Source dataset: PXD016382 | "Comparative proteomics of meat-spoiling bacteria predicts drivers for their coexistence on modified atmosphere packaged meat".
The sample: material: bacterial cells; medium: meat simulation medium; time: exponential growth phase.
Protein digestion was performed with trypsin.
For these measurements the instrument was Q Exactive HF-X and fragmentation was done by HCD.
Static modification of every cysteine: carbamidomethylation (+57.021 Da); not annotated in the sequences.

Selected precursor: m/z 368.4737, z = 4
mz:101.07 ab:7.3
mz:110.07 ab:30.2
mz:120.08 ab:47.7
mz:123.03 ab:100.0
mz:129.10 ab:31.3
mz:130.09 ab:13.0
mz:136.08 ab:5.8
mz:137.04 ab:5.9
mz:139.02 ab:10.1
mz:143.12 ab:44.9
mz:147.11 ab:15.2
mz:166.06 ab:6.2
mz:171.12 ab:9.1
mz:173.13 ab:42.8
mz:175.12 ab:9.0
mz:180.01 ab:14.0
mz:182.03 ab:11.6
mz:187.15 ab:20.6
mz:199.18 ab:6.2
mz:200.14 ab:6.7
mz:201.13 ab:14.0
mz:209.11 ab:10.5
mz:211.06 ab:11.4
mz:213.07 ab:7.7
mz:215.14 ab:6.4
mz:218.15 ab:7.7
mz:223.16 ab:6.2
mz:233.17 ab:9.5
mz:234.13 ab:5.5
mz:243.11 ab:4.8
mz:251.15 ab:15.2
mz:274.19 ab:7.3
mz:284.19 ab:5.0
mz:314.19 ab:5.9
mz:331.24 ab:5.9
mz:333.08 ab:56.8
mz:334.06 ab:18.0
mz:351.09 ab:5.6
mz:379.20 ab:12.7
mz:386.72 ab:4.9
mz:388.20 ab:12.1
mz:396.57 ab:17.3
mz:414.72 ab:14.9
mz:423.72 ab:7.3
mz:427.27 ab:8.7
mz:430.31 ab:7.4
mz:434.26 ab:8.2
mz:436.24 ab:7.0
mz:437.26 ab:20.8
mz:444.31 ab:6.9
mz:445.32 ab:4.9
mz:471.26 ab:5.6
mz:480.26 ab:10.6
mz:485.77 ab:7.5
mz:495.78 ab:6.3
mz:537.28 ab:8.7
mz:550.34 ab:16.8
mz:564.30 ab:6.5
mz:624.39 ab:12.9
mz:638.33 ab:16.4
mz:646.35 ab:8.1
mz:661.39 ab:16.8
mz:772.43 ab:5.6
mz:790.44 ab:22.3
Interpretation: AVLHNQALGHVLAK [99%]
Elemental formula: C66H111N21O17; Calculated monoisotopic mass: 1469.8467 Da; Precursor error: +12.9 ppm; Intensity explained: 28%; Cleavages seen: 8 of 13
Fragment annotation:
147.11: y1
218.15: y2
331.24: y3
430.31: y4
284.19: y5²⁺
624.39: y6
396.57: y11³⁺
434.26: y12³⁺
171.12: b2
129.10: y1-H2O
130.09: y1-NH3
200.14: y2-H2O
201.13: y2-NH3
550.34: y5-NH3
143.12: a2
101.07: imm(Q)
110.07: imm(H)